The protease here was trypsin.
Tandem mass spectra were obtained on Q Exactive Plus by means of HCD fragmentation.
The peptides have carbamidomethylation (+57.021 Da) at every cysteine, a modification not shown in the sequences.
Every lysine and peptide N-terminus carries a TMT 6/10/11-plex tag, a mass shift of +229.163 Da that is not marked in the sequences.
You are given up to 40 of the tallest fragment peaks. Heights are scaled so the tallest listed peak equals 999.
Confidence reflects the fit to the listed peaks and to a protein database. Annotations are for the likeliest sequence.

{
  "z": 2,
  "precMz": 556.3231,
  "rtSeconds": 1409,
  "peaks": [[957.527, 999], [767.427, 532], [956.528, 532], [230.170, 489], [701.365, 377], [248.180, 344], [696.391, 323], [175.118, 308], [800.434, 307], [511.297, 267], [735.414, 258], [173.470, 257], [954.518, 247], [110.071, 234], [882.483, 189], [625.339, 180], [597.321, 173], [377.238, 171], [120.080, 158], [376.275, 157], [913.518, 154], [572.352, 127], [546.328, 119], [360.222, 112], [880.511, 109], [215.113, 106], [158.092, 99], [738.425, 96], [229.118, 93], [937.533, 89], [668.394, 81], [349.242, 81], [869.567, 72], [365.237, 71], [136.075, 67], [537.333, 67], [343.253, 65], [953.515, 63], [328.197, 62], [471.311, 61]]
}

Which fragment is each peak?
b5+: 767.43
whole tag: 230.17
b4+: 696.39
y1+: 175.12
y7+: 735.41
b3+: 597.32
b1+: 377.24
imm(F): 120.08
y6+: 572.35
b6+: 880.51
y2-NH3+: 215.11
y1-NH3+: 158.09
b7+: 937.53
a4+: 668.39
a1+: 349.24
imm(Y): 136.08
y3-NH3+: 328.20

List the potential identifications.
FYGVAIGR (0.99)